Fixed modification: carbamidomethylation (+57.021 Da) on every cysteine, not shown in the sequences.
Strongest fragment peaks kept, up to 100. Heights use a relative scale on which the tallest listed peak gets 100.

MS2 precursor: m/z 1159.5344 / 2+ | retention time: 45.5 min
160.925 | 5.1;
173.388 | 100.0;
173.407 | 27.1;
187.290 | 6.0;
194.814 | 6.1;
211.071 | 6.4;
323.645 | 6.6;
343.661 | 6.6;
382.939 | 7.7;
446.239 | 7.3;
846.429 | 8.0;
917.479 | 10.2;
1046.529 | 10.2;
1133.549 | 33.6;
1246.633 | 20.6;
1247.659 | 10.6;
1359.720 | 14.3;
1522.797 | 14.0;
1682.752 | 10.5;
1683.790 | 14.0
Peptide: GAEQSYCYLLSEAETAVAEAR (90%)
Modifications: only the fixed ones; Elemental formula: C98H152N26O37S; Theoretical neutral mass: 2317.0532 Da; Error: +0.4 ppm; Explained intensity: 36%; Cleavages seen: 8 of 20; Protein: ATP-dependent DNA helicase RecG (recG, A0A0D8FYG0); Residues: 609-629; Taxon: Ferrimicrobium acidiphilum; Order taken from the database: G1-C7, E14-V17, A18-R21
Annotation:
* 446.239 = y4
* 846.429 = y8
* 917.479 = y9
* 1046.529 = y10
* 1133.549 = y11
* 1246.633 = y12
* 1359.720 = y13
* 1522.797 = y14

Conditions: Biological source: Ferrimicrobium acidiphilum DSM 19497. Sample details: run type: fraction series; strain: DSM 19497; material: cells; fraction: basic reverse phase fraction 08. Peptides were generated by digestion with trypsin. The measurements used Orbitrap Fusion as the mass spectrometer and HCD for fragmentation.